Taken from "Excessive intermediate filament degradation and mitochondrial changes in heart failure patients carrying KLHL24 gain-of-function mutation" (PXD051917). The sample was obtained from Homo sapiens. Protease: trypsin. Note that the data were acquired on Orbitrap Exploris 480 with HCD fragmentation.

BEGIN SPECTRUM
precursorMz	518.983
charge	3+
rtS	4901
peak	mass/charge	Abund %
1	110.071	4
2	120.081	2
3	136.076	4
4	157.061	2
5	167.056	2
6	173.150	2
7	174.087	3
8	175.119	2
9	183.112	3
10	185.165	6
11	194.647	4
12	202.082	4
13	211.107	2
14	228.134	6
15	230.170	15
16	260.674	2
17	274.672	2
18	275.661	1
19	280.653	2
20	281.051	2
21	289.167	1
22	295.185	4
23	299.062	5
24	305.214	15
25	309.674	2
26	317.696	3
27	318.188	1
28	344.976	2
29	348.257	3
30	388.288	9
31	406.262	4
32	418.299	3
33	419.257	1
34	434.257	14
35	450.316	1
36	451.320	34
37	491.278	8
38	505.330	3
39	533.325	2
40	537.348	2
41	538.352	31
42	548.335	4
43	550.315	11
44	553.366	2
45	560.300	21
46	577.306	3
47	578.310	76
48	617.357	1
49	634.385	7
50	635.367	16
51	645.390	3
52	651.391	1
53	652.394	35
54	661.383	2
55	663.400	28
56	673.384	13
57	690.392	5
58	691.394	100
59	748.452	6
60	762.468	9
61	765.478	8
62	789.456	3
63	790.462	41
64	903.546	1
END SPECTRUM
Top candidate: (tmtpro)-EGSLVINSK(tmtpro)
Match confidence: 99%
Mods: a TMTpro tag on the N-terminus and a TMTpro tag on K9; Molecular formula: C56[13C]14H121N13[15N]4O21; Calculated monoisotopic mass: 1553.9274 Da; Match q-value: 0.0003; From protein: FACT complex subunit SPT16 (SUPT16H, Q9Y5B9); Residues: 358-366; Protein's organism: Homo sapiens; Neutral mass: 1553.927 Da; Order taken from the database: none
Interpreted peaks: internal-NS-28 = 174.09, internal-NS = 202.08, internal-IN = 228.13, y2-18^2+ = 260.67, cleaved tag = 305.21, y3-18^2+ = 317.70, y3-17^2+ = 318.19, a1 = 406.26, b1 = 434.26, y1 = 451.32, b2 = 491.28, y2 = 538.35, a3 = 550.32, b3-18 = 560.30, b3 = 578.31, y3-18 = 634.39, y3-17 = 635.37, y3 = 652.39, a4 = 663.40, b4-18 = 673.38, b4 = 691.39, y4-17 = 748.45, a5 = 762.47, y4 = 765.48, b5 = 790.46, b6 = 903.55